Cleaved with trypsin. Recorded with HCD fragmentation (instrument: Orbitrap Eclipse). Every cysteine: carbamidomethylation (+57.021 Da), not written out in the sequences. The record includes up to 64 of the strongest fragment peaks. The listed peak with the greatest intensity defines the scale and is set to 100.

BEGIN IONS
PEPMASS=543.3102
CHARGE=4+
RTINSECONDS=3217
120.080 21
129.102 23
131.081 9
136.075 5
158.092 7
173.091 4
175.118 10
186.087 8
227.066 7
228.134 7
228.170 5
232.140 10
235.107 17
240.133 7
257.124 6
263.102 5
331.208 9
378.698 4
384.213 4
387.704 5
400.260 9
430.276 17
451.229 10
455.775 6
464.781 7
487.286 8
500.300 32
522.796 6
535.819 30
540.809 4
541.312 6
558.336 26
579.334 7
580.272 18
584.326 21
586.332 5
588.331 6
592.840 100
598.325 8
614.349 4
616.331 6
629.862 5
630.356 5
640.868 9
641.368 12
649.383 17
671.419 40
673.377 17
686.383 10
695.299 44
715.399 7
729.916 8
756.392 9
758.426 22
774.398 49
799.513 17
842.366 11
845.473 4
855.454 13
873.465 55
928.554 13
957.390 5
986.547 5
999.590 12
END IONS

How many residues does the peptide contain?
The peptide has 21 residues.

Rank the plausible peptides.
SATKVTADVINAAEKLQVVGR
Reliability: 0.99

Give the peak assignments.
175.118 y(1), 232.140 y(2), 331.208 y(3), 430.276 y(4), 558.336 y(5), 671.419 y(6), 799.513 y(7), 400.260 y(7)^2, 928.554 y(8), 464.781 y(8)^2, 999.590 y(9), 500.300 y(9)^2, 535.819 y(10)^2, 592.840 y(11)^2, 649.383 y(12)^2, 487.286 b(5), 588.331 b(6), 774.398 b(8), 387.704 b(8)^2, 873.465 b(9), 986.547 b(10), 158.092 y(1)-NH3, 541.312 y(5)-NH3, 455.775 y(8)-H2O^2, 584.326 y(11)-NH3^2, 640.868 y(12)-NH3^2, 756.392 b(8)-H2O, 378.698 b(8)-H2O^2, 855.454 b(9)-H2O, 131.081 a(2), 845.473 a(9), 173.091 int AT, 186.087 int NA, 228.134 int IN, 228.170 int KV, 257.124 int NAA, 641.368 y(12)-NH3^2 iso1

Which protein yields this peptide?
D-3-phosphoglycerate dehydrogenase (PHGDH, O43175), residues 55 to 75.

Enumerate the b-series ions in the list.
b5, b6, b8, b9 and b10.